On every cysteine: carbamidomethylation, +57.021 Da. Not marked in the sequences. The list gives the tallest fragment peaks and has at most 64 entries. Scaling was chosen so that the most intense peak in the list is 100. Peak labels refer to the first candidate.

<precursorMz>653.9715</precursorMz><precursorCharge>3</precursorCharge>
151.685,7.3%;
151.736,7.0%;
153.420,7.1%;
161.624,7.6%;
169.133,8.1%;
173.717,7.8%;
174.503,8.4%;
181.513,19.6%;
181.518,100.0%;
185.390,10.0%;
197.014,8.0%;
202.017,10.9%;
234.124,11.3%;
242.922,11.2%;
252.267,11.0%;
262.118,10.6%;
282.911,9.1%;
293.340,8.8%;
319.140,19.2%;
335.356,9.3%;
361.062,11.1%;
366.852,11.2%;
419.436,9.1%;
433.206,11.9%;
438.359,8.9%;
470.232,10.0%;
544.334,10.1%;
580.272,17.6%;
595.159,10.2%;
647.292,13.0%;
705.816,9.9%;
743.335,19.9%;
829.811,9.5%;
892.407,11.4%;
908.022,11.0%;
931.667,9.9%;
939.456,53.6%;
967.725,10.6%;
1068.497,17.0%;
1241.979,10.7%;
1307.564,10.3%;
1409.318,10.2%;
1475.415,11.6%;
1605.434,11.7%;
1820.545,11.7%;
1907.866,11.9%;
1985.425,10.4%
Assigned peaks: 433.21 -> y3; 580.27 -> y4; 743.34 -> y5; 939.46 -> y7; 470.23 -> y7++; 1068.50 -> y8; 262.12 -> b2; 319.14 -> b3; 892.41 -> b8; 234.12 -> a2
ID: NFGMPMTIEPVYFEER
Confidence: 90%
Formula: C89H130N20O26S2; Error: +1.0 ppm; Share of listed intensity explained: 28%; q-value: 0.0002; Protein: Uncharacterized protein (CHLRE_01g054850v5, A0A2K3E8A6); Protein's organism: Chlamydomonas reinhardtii

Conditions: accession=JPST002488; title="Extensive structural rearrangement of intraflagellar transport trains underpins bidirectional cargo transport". organism=Chlamydomonas reinhardtii. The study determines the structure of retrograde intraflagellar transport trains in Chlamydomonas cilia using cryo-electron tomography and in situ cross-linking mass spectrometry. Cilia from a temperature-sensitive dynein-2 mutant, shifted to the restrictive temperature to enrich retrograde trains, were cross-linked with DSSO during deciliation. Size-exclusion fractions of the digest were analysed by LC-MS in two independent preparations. Sample conditions: strain: CC-4422 (dhc1b-3, mt+); genotype: dhc1b-3 temperature-sensitive dynein-2 heavy chain mutant; material: cilia; treatment: 34 °C for 10 hours, in situ DSSO cross-linking; medium: Tris-acetate-phosphate (TAP); extract: DSSO cross-linked peptides, size exclusion chromatography fraction; fraction: SEC C4. Digestion protease: trypsin. These spectra were measured on Orbitrap Eclipse.